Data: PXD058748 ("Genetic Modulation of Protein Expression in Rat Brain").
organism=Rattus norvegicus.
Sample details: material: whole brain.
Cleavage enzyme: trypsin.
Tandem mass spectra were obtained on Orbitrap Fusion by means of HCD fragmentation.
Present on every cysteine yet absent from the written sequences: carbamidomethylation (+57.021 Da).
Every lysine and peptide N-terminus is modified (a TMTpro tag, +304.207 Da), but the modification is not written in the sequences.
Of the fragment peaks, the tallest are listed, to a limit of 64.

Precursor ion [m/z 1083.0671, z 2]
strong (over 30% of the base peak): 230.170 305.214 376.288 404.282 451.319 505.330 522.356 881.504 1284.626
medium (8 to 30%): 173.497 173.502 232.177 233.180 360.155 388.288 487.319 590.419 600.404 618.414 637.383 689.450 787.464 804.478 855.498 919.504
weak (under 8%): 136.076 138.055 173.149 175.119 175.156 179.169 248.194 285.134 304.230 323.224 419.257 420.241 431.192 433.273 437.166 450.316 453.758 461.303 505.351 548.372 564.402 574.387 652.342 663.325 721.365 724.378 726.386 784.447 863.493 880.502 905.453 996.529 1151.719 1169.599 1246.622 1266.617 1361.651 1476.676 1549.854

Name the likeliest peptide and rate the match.
VTIADDYSDPFDAK 99%

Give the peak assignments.
881.50 y5, 404.28 b1, 522.36 y2, 451.32 y1, 505.33 b2, 305.21 cleaved tag, 376.29 a1, 1284.63 b9, 618.41 b3, 919.50 b6, 804.48 b5, 637.38 y3, 689.45 b4, 487.32 b2-18, 360.16 internal DPF, 600.40 b3-18, 590.42 a3, 1246.62 y8, 996.53 y6, 136.08 imm Y, 1169.60 b8, 784.45 y4, 1361.65 y9, 1266.62 b9-18, 863.49 y5-18, 431.19 internal PFDA, 1476.68 y10

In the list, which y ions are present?
y1, y2, y3, y4, y5, y6, y8, y9 and y10.

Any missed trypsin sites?
Missed sites: 0.

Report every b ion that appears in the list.
b1, b2, b3, b4, b5, b6, b8 and b9.